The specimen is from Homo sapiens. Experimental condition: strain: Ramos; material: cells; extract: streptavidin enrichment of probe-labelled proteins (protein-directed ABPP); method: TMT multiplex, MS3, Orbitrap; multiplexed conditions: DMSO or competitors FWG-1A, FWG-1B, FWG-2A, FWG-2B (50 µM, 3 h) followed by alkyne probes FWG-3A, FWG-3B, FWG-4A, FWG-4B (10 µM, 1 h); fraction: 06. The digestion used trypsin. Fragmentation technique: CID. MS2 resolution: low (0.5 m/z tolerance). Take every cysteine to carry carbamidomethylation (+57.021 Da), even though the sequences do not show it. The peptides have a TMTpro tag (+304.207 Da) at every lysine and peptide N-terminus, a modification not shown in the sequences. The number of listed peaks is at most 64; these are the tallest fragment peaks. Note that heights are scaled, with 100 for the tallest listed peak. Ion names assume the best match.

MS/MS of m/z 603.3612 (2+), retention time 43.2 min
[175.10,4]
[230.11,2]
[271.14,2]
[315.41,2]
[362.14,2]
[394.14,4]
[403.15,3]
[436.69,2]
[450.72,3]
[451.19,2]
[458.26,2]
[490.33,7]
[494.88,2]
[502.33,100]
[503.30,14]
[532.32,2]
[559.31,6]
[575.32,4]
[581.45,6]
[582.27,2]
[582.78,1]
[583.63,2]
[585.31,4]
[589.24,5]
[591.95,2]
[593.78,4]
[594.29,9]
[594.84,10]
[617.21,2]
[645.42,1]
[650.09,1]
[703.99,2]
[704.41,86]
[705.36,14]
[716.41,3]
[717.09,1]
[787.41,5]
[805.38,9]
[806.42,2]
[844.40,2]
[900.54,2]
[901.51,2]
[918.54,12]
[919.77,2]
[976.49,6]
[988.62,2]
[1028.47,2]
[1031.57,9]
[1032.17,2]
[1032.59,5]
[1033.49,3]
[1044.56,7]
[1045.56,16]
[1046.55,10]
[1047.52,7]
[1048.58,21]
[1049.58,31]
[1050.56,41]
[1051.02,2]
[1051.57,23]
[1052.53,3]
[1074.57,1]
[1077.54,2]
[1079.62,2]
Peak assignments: 175.10 y1 +R | 502.33 y4 +TLL | 716.41 y6 +VD | 490.33 b2 +GQ | 589.24 b3 +V | 704.41 b4 +D | 805.38 b5 +T | 918.54 b6 +L | 1031.57 b7 +L | 271.14 y2-NH3 | 787.41 b5-H2O | 901.51 b6-NH3 | 594.29 p-H2O++ | 503.30 y4 13C | 705.36 b4 13C | 806.42 b5 13C
Candidate sequences:
1. GQVDTLLR	near certain
Mass error: -1.8 ppm
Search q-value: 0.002
Protein match: Protein Niban 3 (NIBAN3, Q86XR2)
Position in protein: 50-57
Neutral mass: 1204.708 Da